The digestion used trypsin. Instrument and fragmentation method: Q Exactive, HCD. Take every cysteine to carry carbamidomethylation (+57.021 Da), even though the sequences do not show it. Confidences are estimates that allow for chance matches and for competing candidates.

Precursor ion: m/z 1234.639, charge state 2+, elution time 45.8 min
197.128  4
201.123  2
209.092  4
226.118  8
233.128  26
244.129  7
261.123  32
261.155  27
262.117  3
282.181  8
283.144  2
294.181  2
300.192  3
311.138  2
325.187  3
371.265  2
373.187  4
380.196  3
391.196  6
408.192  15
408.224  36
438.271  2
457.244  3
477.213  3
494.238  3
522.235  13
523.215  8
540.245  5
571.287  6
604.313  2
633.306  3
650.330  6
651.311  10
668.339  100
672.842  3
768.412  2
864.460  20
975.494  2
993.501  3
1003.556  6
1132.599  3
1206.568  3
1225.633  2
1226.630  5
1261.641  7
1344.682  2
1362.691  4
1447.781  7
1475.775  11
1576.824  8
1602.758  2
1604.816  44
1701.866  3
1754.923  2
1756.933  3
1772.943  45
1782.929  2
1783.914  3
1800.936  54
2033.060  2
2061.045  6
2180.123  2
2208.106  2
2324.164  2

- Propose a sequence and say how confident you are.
  - ISVVGIYRDEETLEPVPYFNK (99%)

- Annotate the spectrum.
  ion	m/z
y2	261.155
y3	408.224
y4	571.287
y5	668.339
y7	864.460
y8	993.501
b2	201.123
b3	300.192
b9	1003.556
b10	1132.599
b11	1261.641
b12	1362.691
b13	1475.775
b14	1604.816
b15	1701.866
b16	1800.936
b18	2061.045
b19	2208.106
y2-NH3	244.129
y3-NH3	391.196
y5-NH3	651.311
y8-H2O	975.494
b3-H2O	282.181
b5-H2O	438.271
b12-H2O	1344.682
b12-H2O++	672.842
b16-H2O	1782.929
b16-NH3	1783.914
a13	1447.781
a14	1576.824
a16	1772.943
a18	2033.060
a19	2180.123
parent-H2O++	1225.633
internal-PV	197.128
internal-PY-CO	233.128
internal-PY	261.123
internal-FN	262.117
internal-YF-CO	283.144
internal-PVP	294.181
internal-YF	311.138
internal-PYF	408.192
internal-PVPY	457.244
internal-PYFN	522.235
internal-PVPYF	604.313